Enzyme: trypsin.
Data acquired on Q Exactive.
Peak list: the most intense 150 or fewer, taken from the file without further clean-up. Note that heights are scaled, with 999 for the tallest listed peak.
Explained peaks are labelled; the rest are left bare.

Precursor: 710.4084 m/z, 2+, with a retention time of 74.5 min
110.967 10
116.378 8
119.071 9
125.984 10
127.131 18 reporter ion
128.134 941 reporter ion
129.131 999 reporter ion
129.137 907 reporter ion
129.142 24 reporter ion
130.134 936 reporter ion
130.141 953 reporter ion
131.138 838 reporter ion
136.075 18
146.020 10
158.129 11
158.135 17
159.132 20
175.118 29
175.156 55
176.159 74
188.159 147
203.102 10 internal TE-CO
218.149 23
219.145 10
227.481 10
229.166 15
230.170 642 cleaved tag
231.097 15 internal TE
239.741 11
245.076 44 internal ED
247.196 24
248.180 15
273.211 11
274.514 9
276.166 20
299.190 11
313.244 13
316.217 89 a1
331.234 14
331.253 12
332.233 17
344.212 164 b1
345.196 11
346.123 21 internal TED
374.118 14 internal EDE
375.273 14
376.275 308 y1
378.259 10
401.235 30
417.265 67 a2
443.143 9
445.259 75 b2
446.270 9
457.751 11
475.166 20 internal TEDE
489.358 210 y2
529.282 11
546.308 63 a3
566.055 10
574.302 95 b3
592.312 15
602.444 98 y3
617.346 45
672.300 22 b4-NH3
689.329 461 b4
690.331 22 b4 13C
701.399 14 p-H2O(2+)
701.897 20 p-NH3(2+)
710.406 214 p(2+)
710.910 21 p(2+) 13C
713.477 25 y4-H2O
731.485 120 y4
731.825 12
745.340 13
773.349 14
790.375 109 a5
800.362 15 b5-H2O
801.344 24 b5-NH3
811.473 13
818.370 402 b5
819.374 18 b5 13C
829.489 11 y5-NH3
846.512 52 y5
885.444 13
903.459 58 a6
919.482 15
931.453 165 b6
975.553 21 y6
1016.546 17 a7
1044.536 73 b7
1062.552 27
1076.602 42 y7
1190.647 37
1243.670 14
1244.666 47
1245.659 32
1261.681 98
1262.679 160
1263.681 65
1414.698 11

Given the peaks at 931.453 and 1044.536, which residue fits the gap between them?
A gap of 113.083 fits leucine or isoleucine (L/I), residue mass 113.084.

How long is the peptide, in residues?
8 residues in total.

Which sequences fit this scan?
  (tmt)-NTEDEILK(tmt)	confident, 99%

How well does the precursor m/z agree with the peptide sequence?
By calculation the m/z is 710.4084, which means an error of 0.0 ppm.

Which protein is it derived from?
Cell division cycle 5-like protein (CDC5L, Q99459), residues 13 to 20.